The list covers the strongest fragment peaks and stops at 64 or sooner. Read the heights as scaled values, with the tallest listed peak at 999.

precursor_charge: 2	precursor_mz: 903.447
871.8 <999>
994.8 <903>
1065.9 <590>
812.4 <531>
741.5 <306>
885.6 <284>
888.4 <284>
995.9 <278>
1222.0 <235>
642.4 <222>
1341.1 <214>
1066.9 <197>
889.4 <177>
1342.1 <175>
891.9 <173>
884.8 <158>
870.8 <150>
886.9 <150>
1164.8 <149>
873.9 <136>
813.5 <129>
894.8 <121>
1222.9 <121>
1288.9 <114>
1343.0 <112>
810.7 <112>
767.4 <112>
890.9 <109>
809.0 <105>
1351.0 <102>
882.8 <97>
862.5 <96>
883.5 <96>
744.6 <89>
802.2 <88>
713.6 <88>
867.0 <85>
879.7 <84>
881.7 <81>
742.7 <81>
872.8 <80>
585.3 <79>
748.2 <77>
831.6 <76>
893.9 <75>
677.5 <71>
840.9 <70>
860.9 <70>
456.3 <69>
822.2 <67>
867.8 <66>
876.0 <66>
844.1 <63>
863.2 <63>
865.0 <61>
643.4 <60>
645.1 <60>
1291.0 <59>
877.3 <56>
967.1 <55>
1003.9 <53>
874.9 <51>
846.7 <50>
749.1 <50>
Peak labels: y7 = 713.6 | y8 +P = 810.7 | y10 +PS = 994.8 | y11 +A = 1065.9 | y13 +GV = 1222.0 | y14 +E = 1351.0 | y15++ +H = 744.6 | b3 +[Acetyl]-M[Oxidation]EH = 456.3 | b4 +E = 585.3 | b5 +G = 642.4 | b6 +V = 741.5 | b7 +A = 812.4 | y9-H2O = 879.7 | y12 or b11 = 1164.8 | precursor-H2O++ = 894.8 | b5 M+1 = 643.4 | b6 M+1 = 742.7 | b7 M+1 = 813.5 | y10 M+1 = 995.9 | y11 M+1 = 1066.9 | y13 M+1 = 1222.9
Proposed sequence: [Acetyl]-M[Oxidation]EHEGVAPSPAPALSVR - confident
PTMs: acetylation on the N-terminus and oxidation on M1 | Elemental formula: C77H124N22O26S | Theoretical neutral mass: 1804.8778 Da | Bond coverage: 8 of 16 | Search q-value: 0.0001

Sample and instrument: The sample analysed here came from Selaginella moellendorffii. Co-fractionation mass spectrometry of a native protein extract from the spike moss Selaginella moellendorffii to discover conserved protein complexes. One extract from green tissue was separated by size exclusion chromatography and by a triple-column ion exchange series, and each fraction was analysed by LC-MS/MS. Sample details: run type: fraction series; material: green tissue; extract: native protein extract, size exclusion chromatography; fraction: SEC fraction 26. Digest: trypsin. The instrument used was Orbitrap Fusion Lumos. Fragment m/z values are accurate only to about 0.5.